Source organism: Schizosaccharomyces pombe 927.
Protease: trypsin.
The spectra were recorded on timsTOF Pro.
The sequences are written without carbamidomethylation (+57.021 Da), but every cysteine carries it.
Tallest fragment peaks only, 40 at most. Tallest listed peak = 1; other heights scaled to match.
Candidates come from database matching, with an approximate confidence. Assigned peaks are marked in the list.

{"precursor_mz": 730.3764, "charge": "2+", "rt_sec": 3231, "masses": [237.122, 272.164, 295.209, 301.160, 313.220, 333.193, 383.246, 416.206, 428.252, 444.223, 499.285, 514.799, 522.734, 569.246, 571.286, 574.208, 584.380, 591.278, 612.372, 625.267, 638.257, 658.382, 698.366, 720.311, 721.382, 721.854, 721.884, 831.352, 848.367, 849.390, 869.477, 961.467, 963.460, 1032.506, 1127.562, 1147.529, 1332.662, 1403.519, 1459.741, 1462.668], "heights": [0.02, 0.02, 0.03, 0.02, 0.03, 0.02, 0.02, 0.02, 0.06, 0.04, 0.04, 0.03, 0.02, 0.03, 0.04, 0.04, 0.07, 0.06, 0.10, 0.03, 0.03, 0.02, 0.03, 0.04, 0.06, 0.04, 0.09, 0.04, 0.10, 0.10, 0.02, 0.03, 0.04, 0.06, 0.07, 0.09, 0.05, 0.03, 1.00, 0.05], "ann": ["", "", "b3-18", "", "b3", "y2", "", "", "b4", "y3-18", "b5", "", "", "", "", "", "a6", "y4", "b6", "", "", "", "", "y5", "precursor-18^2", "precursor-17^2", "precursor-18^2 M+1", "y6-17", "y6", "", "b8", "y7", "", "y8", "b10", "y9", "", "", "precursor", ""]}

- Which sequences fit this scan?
  KAIDAIQEEEWK
Conf.: 99%

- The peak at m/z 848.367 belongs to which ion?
  At m/z 848.367 the ion is y6, which denotes the last 6 residues (QEEEWK), charge 1+.

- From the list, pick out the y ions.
  y2, y4, y5, y6, y7, y8 and y9.

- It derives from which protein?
  MICOS complex subunit mic19 (mic19, P87150), residues 61 to 72.

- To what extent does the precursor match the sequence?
  The m/z calculates to 730.3750, so the error is +1.9 ppm.